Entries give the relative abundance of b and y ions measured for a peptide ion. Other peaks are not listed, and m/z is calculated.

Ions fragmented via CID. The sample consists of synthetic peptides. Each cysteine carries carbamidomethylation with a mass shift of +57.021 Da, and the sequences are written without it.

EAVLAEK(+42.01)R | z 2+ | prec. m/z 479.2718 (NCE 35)
Mz 175.119 Int 7 y1
Mz 201.087 Int 11 b2
Mz 300.155 Int 18 b3
Mz 329.698 Int 16 y5++
Mz 345.224 Int 29 y2
Mz 379.232 Int 15 y6++
Mz 413.239 Int 15 b4
Mz 414.751 Int 3 y7++
Mz 474.267 Int 55 y3
Mz 545.304 Int 100 y4
Mz 613.319 Int 3 b6
Mz 658.388 Int 58 y5
Mz 757.457 Int 11 y6
Mz 783.425 Int 3 b7

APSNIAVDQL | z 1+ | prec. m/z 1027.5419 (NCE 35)
Mz 370.172 Int 3 b4
Mz 375.187 Int 2 y3
Mz 474.256 Int 3 y4
Mz 483.256 Int 34 b5
Mz 545.293 Int 5 y5
Mz 554.293 Int 24 b6
Mz 653.362 Int 66 b7
Mz 658.377 Int 4 y6
Mz 768.389 Int 100 b8
Mz 772.420 Int 7 y7
Mz 859.452 Int 9 y8
Mz 896.447 Int 58 b9
Mz 956.505 Int 9 y9

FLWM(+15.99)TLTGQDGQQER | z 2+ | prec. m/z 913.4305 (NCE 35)
Mz 261.160 Int 3 b2
Mz 304.162 Int 6 y2
Mz 432.220 Int 18 y3
Mz 447.239 Int 3 b3
Mz 459.207 Int 1 y8++
Mz 560.279 Int 4 y4
Mz 566.273 Int 6 y10++
Mz 594.274 Int 12 b4
Mz 617.300 Int 64 y5
Mz 690.315 Int 8 y12++
Mz 695.322 Int 14 b5
Mz 732.327 Int 49 y6
Mz 783.354 Int 79 y13++
Mz 808.406 Int 32 b6
Mz 839.896 Int 1 y14++
Mz 860.386 Int 28 y7
Mz 917.407 Int 10 y8
Mz 966.475 Int 10 b8
Mz 1018.455 Int 100 y9
Mz 1094.534 Int 18 b9
Mz 1131.539 Int 35 y10
Mz 1209.561 Int 18 b10
Mz 1232.587 Int 32 y11
Mz 1266.582 Int 3 b11
Mz 1379.622 Int 10 y12
Mz 1394.641 Int 14 b12
Mz 1522.699 Int 4 b13
Mz 1651.742 Int 15 b14
Mz 1678.785 Int 4 y14

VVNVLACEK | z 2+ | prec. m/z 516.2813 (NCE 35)
Mz 199.144 Int 25 b2
Mz 276.155 Int 2 y2
Mz 313.187 Int 26 b3
Mz 412.255 Int 37 b4
Mz 417.213 Int 8 y7++
Mz 436.186 Int 24 y3
Mz 466.747 Int 4 y8++
Mz 507.223 Int 75 y4
Mz 525.340 Int 12 b5
Mz 596.377 Int 15 b6
Mz 620.307 Int 76 y5
Mz 719.376 Int 20 y6
Mz 756.407 Int 1 b7
Mz 833.419 Int 100 y7
Mz 885.450 Int 3 b8
Mz 932.487 Int 3 y8

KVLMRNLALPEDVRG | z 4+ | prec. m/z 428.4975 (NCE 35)
Mz 223.622 Int 1 y4++
Mz 309.525 Int 2 b8+++
Mz 331.209 Int 8 y3
Mz 336.669 Int 100 y6++
Mz 347.220 Int 1 b9+++
Mz 379.571 Int 3 b10+++
Mz 393.211 Int 2 y7++
Mz 446.236 Int 24 y4
Mz 460.927 Int 3 b12+++
Mz 463.784 Int 60 b8++
Mz 520.326 Int 57 b9++
Mz 568.852 Int 7 b10++
Mz 575.278 Int 8 y5
Mz 633.374 Int 3 b11++
Mz 672.331 Int 14 y6
Mz 690.887 Int 1 b12++

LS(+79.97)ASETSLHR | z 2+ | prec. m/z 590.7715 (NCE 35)
Mz 175.119 Int 7 y1
Mz 281.090 Int 14 b2
Mz 307.174 Int 1 y5++
Mz 312.178 Int 34 y2
Mz 352.127 Int 4 b3
Mz 371.696 Int 4 y6++
Mz 415.212 Int 33 y7++
Mz 425.262 Int 12 y3
Mz 439.159 Int 42 b4
Mz 450.730 Int 95 y8++
Mz 503.716 Int 3 b9++
Mz 512.294 Int 36 y4
Mz 534.229 Int 100 y9++
Mz 568.201 Int 31 b5
Mz 613.342 Int 47 y5
Mz 742.384 Int 21 y6
Mz 756.281 Int 1 b7
Mz 829.416 Int 25 y7
Mz 869.365 Int 2 b8
Mz 900.453 Int 19 y8
Mz 1006.424 Int 26 b9

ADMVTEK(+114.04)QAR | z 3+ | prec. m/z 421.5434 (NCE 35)
Mz 175.119 Int 4 y1
Mz 187.071 Int 19 b2
Mz 187.611 Int 2 y3++
Mz 246.156 Int 7 y2
Mz 308.680 Int 14 y4++
Mz 318.112 Int 10 b3
Mz 373.201 Int 11 y5++
Mz 374.215 Int 16 y3
Mz 423.725 Int 3 y6++
Mz 445.208 Int 4 b7++
Mz 473.259 Int 53 y7++
Mz 509.237 Int 3 b8++
Mz 518.228 Int 6 b5
Mz 538.779 Int 100 y8++
Mz 544.756 Int 1 b9++
Mz 596.293 Int 26 y9++
Mz 616.353 Int 10 y4
Mz 647.271 Int 2 b6
Mz 745.395 Int 2 y5
Mz 846.443 Int 2 y6